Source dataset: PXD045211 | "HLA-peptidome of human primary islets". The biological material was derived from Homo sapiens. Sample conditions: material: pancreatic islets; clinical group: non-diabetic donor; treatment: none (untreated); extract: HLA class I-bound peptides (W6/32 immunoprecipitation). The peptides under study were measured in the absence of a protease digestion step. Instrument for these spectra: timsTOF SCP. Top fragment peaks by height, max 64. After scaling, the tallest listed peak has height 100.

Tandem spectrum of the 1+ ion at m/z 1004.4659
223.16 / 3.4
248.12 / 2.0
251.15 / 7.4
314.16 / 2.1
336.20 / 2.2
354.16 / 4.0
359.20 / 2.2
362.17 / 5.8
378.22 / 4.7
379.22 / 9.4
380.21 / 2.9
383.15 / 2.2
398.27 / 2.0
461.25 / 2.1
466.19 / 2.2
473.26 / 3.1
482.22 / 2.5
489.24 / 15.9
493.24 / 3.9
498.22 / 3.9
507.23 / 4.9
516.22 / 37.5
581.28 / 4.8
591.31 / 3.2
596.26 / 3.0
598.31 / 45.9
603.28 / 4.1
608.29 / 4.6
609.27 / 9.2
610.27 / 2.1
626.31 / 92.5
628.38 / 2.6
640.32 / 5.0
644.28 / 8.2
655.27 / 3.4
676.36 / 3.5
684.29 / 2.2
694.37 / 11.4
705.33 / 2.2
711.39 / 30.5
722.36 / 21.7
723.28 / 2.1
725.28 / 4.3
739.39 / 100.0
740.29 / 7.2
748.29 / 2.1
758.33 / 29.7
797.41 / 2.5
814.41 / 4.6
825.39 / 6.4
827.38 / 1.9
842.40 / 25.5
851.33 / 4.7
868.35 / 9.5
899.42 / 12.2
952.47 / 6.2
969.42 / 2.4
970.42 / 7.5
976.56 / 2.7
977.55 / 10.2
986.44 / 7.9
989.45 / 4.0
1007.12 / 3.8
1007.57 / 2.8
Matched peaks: int(HL) = 251.15, int(HLC) = 354.16, int(QHL) = 379.22, a(4) = 461.25, int(QHLC) = 482.22, b(4) = 489.24, int(NQHL) = 493.24, y(5) = 516.22, a(5) = 598.31, b(5)-NH3 = 609.27, b(5)-NH3 M+1 = 610.27, b(5) = 626.31, y(6) = 644.28, a(6) = 711.39, b(6)-NH3 = 722.36, b(6) = 739.39, y(7) = 758.33, a(7) = 814.41, b(7) = 842.40, b(8) = 899.42, precursor-H2O = 986.44
Candidate: FVNQHLCGS, near certain, 99%
PTMs: none | Calculated mass: 1003.4546 Da | Precursor mass error: +4.1 ppm | Intensity explained: 73% | Precursor neutral mass: 1003.459 Da